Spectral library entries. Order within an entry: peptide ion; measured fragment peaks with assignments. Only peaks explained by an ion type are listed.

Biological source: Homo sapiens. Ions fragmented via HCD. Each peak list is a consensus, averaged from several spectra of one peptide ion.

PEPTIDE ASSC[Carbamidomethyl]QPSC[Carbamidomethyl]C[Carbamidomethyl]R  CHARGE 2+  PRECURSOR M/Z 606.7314
- 101.0713 / 4 imm(Q)
- 131.0819 / 3 a2
- 133.0438 / 6 imm(C(cam))
- 159.0770 / 4 b2
- 175.1196 / 4 y1
- 228.0991 / 7 b3-H2O
- 248.0709 / 9 internal-SC[Carbamidomethyl]
- 289.0976 / 11 internal-C[Carbamidomethyl]Q
- 335.1515 / 3 y2
- 340.1375 / 3 y5 2+
- 376.1303 / 4 internal-SC[Carbamidomethyl]Q
- 378.1457 / 3 a4
- 388.1305 / 3 b4-H2O
- 395.1624 / 4 y6-H2O 2+
- 404.1666 / 3 y6 2+
- 406.1410 / 3 b4
- 495.1826 / 4 y3
- 534.2001 / 1 b5
- 582.2154 / 7 y4
- 661.2569 / 2 y5-H2O
- 662.2462 / 3 y5-NH3
- 679.2680 / 100 y5
- 789.3160 / 3 y6-H2O
- 790.3005 / 9 y6-NH3
- 807.3259 / 16 y6
- 967.3555 / 6 y7
- 1054.3917 / 3 y8
Match probability: 0.99

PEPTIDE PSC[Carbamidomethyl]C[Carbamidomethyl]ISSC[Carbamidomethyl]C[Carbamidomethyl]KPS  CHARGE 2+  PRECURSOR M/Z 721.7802
- 133.0432 / 30 imm(C(cam))
- 157.0973 / 16 a2
- 185.0921 / 18 b2
- 203.1029 / 100 y2
- 248.0706 / 10 internal-SC[Carbamidomethyl]
- 289.1332 / 38 internal-C[Carbamidomethyl]K
- 317.1273 / 3 a3
- 321.0693 / 25 internal-C[Carbamidomethyl]C[Carbamidomethyl]
- 327.1129 / 23 b3-H2O
- 331.1978 / 17 y3
- 345.1228 / 19 b3
- 408.1015 / 13 internal-SC[Carbamidomethyl]C[Carbamidomethyl]
- 434.1517 / 11 internal-C[Carbamidomethyl]C[Carbamidomethyl]I
- 449.1622 / 16 internal-C[Carbamidomethyl]C[Carbamidomethyl]K
- 477.1601 / 9 a4
- 487.1447 / 3 b4-H2O
- 491.2297 / 8 y4
- 495.1342 / 9 internal-SSC[Carbamidomethyl]C[Carbamidomethyl]
- 505.1541 / 31 b4
- 590.2484 / 14 a5
- 618.2383 / 31 b5
- 629.7383 / 6 y10 2+
- 651.2617 / 8 y5
- 669.2599 / 7 b11 2+
- 687.2621 / 7 b6-H2O
- 705.2690 / 12 b6
- 712.7768 / 6 precursor-H2O 2+
- 738.2906 / 18 y6
- 792.3071 / 3 b7
- 825.3232 / 50 y7
- 938.4038 / 13 y8
- 952.3303 / 3 b8
- 1098.4368 / 12 y9
- 1112.3682 / 6 b9
- 1240.4596 / 13 b10
- 1258.4788 / 11 y10
- 1345.5038 / 14 y11
Match probability: 0.99